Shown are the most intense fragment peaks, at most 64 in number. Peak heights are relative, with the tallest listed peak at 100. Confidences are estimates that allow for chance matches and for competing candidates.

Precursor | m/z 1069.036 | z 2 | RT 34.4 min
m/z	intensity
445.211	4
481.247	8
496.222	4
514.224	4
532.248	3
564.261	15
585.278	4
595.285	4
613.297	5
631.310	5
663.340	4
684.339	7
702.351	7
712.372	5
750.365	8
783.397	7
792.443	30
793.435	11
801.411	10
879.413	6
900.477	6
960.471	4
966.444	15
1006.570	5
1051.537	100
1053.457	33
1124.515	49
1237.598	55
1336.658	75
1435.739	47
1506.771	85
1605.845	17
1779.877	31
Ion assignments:
| m/z | ion |
|---|---|
| 564.261 | y5 |
| 663.340 | y6 +V |
| 750.365 | y7 +S |
| 879.413 | y8 +E |
| 966.444 | y9 +S |
| 1053.457 | y10 +S |
| 1124.515 | y11 +A |
| 1237.598 | y12 +L |
| 1336.658 | y13 +V |
| 1435.739 | y14 +V |
| 1506.771 | y15 +A |
| 1605.845 | y16 +V |
| 1779.877 | y18 +SS |
| 445.211 | b5 |
| 532.248 | b6 +S |
| 631.310 | b7 +V |
| 702.351 | b8 +A |
| 801.411 | b9 +V |
| 900.477 | b10 +V |
| 514.224 | b6-H2O |
| 613.297 | b7-H2O |
| 684.339 | b8-H2O |
| 783.397 | b9-H2O |
Proposed peptide: ASQASSVAVVLASSESVSNESK (confidence 0.99)
Modifications: none
Chemical formula: C87H149N25O37
Calculated mass: 2136.0546 Da
Bonds covered: 14 of 21
Precursor neutral mass: 2136.057 Da

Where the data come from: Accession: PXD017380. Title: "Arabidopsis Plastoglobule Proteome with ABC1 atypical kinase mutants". Sample: Arabidopsis thaliana. Experimental condition: strain: Col-0; time: 2.5 weeks growth; medium: soil, 16 hour photoperiod. The protease used was trypsin. The mass spectrometer used for acquisition was Q Exactive.